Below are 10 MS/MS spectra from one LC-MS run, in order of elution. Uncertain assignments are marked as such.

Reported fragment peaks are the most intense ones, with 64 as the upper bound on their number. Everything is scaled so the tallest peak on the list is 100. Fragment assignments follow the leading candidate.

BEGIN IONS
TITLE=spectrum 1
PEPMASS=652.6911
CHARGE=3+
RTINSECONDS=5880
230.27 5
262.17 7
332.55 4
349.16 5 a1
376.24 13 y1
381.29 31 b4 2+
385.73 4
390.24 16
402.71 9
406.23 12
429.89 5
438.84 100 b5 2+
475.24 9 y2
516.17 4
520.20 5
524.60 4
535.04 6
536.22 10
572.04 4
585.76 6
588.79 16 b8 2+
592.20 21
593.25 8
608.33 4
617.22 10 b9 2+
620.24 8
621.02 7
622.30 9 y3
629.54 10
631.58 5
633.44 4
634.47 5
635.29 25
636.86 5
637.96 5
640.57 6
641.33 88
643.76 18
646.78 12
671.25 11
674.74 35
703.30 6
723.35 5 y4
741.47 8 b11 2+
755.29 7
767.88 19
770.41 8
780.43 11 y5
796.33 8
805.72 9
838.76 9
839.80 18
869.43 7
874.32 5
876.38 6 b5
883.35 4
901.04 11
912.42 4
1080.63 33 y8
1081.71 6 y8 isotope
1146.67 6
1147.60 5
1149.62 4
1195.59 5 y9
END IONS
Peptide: [TMT6plex]-FRLDN[Deamidated]GNEGTFVK[TMT6plex] (confidence 0.99)
Matched intensity: 34% | Cleavages seen: 7 of 12 | Precursor neutral mass: 1955.051 Da

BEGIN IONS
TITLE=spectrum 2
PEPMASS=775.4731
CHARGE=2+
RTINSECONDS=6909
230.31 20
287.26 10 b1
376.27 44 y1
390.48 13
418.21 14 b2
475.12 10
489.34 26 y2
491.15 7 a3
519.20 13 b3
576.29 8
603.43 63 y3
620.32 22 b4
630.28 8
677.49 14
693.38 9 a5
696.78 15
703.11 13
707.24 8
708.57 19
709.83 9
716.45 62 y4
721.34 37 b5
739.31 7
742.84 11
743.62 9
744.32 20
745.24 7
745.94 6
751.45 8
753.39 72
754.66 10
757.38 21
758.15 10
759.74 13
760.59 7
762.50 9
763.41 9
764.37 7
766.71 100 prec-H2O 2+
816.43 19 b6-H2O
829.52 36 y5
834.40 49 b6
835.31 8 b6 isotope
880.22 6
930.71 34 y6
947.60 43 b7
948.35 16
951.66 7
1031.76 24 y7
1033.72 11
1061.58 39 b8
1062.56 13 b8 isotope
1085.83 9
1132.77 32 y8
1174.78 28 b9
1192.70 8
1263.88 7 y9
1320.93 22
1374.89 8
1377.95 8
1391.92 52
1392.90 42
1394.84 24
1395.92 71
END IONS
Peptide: [TMT6plex]-GMTTTLLNLK[TMT6plex] (confidence 0.99)
Matched intensity: 53% | Cleavages seen: 9 of 9 | Precursor neutral mass: 1548.932 Da

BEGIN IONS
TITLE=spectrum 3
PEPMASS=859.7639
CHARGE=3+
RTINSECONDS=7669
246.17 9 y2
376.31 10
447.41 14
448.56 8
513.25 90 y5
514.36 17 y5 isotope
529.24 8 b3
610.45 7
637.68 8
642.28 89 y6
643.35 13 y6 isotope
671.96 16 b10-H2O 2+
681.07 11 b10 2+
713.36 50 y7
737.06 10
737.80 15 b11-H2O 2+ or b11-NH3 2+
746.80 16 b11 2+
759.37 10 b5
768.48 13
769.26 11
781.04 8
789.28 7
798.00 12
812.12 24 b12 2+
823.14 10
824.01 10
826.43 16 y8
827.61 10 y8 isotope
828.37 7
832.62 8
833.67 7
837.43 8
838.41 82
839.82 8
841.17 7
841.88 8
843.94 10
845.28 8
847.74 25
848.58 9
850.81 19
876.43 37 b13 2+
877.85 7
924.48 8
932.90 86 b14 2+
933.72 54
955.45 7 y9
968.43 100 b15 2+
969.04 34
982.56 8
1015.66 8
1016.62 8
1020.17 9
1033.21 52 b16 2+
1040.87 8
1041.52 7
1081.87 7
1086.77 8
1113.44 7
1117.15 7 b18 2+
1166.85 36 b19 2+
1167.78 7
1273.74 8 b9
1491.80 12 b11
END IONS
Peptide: [TMT6plex]-VTVTEQEEQSMMQ[Deamidated]IAEPAVAR (confidence 0.90) / [TMT6plex]-VTVTEQEEQ[Deamidated]SMMQIAEPAVAR (confidence 0.05)
Matched intensity: 59% | Cleavages seen: 12 of 20 | Precursor neutral mass: 2576.270 Da

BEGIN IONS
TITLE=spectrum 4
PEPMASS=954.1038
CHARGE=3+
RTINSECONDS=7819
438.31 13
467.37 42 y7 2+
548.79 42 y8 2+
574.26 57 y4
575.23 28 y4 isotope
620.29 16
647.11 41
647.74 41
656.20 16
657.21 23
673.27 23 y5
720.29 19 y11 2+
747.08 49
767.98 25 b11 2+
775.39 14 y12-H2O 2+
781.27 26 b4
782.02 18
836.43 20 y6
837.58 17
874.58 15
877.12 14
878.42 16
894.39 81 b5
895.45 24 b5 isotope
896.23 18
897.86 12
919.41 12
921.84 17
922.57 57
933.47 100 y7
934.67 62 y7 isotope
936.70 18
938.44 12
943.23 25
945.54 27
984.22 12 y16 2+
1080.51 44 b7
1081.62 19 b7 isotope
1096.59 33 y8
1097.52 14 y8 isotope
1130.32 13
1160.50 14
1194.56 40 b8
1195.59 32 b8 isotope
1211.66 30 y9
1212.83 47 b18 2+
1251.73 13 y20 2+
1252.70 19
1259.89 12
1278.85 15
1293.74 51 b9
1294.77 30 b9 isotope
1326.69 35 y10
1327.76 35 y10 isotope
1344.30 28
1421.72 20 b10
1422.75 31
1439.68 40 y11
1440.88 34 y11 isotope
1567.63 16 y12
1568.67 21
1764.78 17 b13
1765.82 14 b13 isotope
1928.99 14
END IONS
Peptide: [TMT6plex]-EN[Deamidated]FC[Carbamidomethyl]IGENVQLDDYPYVHMMR (confidence 0.95)
Matched intensity: 64% | Cleavages seen: 15 of 20 | Precursor neutral mass: 2859.290 Da

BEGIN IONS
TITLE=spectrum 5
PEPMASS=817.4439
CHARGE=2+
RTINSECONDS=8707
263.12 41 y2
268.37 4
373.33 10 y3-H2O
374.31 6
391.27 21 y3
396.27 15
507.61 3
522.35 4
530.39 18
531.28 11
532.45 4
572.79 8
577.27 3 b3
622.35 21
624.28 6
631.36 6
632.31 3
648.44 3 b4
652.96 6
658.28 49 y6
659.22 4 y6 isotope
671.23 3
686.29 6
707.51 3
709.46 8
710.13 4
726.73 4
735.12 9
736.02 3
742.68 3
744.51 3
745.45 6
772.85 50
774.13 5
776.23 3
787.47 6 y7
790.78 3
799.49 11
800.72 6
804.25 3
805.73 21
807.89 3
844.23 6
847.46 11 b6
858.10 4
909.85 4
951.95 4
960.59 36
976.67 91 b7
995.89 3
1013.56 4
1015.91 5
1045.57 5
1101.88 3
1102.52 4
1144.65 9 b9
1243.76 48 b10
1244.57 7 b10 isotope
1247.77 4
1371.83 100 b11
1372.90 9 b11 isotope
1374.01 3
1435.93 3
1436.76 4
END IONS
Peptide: [TMT6plex]-SFLAQAEPAVQPF (confidence 0.99)
Matched intensity: 53% | Cleavages seen: 7 of 12 | Precursor neutral mass: 1632.873 Da

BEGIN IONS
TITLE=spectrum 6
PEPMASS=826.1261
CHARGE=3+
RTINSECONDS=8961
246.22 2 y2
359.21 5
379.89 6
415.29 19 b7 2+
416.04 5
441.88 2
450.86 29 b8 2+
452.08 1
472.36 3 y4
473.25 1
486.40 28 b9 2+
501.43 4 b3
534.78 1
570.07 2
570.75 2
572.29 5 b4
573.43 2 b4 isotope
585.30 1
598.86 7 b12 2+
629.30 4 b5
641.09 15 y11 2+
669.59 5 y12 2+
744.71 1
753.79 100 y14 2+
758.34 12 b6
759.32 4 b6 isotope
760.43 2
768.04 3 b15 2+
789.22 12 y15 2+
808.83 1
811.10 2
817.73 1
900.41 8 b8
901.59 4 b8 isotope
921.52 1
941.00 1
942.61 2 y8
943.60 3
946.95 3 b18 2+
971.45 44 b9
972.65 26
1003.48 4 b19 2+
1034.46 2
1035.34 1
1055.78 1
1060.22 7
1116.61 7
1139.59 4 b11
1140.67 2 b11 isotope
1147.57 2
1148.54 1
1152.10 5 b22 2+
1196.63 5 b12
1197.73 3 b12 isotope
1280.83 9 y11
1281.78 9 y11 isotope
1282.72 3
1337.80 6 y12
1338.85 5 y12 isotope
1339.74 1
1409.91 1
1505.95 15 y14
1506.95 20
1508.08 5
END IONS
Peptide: [TMT6plex]-EAAAGEAAAPAGPQLDELLLLAR (confidence 0.99)
Matched intensity: 77% | Cleavages seen: 14 of 22 | Precursor neutral mass: 2475.356 Da

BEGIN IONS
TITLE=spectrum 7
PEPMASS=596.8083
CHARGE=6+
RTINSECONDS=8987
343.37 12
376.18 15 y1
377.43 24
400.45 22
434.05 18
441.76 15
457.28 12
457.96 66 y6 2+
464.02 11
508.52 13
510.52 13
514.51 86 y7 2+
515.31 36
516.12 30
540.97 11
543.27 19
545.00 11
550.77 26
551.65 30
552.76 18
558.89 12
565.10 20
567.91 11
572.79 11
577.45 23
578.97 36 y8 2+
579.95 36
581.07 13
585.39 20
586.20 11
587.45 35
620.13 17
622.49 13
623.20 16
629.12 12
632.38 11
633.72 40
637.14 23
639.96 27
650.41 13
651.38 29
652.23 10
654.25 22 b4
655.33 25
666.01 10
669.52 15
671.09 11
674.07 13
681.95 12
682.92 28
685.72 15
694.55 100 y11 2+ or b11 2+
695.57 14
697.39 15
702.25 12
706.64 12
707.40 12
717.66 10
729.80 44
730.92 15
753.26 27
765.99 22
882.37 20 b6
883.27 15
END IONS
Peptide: [TMT6plex]-GFGYVEFASAEAAQAAMNAASGSEIDGRPIK[TMT6plex] as its M+2 isotope (confidence 0.98)
Matched intensity: 25% | Cleavages seen: 6 of 30 | Precursor neutral mass: 3574.806 Da (M+2 peak)

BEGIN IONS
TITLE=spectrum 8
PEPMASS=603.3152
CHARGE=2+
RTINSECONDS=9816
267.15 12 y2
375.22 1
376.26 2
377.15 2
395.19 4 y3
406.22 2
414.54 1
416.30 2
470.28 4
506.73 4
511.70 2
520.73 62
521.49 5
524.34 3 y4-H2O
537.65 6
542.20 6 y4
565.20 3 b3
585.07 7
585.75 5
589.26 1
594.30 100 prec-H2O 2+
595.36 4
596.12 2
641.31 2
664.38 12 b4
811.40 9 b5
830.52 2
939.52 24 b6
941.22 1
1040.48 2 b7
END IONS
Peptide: [TMT6plex]-MGFVFQTF (confidence 0.99)
Matched intensity: 60% | Cleavages seen: 5 of 7 | Precursor neutral mass: 1204.616 Da

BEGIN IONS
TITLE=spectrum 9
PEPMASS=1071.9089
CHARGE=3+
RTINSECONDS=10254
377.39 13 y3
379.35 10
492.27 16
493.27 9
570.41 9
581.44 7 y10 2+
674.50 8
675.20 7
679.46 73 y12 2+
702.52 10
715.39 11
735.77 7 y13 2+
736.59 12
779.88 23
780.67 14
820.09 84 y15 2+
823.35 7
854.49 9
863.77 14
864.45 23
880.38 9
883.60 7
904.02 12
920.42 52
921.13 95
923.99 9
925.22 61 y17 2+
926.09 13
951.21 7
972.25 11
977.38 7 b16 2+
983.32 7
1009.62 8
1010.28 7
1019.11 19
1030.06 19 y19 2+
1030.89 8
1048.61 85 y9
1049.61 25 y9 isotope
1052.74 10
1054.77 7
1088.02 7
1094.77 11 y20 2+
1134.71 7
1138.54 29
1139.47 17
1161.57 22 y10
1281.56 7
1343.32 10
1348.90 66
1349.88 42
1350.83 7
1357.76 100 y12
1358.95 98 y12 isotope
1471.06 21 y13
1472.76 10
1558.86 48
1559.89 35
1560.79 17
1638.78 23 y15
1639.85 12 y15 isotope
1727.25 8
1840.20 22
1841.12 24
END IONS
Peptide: [TMT6plex]-VVYM[Oxidation]SAEEPLPLPALPVLPDEAC[Carbamidomethyl]VTTR as its M+1 isotope (confidence 0.75)
Precursor neutral mass: 3212.705 Da (M+1 peak)

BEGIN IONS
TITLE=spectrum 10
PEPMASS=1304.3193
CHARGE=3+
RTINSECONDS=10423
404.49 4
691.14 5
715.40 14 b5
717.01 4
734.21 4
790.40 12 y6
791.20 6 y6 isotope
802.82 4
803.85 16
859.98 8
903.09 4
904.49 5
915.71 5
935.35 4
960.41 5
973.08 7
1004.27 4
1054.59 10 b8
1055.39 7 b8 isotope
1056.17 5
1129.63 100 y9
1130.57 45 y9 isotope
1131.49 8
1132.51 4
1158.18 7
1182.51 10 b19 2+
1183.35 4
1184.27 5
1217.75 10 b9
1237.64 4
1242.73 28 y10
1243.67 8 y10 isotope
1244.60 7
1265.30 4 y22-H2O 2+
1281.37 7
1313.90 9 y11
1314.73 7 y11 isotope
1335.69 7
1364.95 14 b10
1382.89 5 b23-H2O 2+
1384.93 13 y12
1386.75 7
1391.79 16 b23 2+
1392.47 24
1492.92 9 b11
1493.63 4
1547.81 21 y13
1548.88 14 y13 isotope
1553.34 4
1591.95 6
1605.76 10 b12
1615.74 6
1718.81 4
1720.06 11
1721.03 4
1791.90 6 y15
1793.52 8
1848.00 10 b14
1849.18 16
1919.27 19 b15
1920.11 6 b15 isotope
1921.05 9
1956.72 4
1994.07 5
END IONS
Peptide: [TMT6plex]-GTAQQPEIYFQLLEASNN[Deamidated]EYAALPEIVQEQMR (confidence 0.55) / [TMT6plex]-GTAQQPEIYFQLLEASN[Deamidated]NEYAALPEIVQEQMR (confidence 0.25) / [TMT6plex]-GTAQQPEIYFQ[Deamidated]LLEASNNEYAALPEIVQEQMR (confidence 0.10)
Precursor neutral mass: 3909.936 Da

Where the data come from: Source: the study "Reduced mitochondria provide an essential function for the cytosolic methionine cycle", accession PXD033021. Species sampled: Paratrimastix pyriformis. Recorded for this sample: material: cells; tmt channels: differential centrifugation subcellular fractions (LOPIT). The enzyme used for digestion was trypsin. Run on Orbitrap Fusion, fragmented with CID. Fragments were measured at unit resolution, so match them within 0.5 m/z.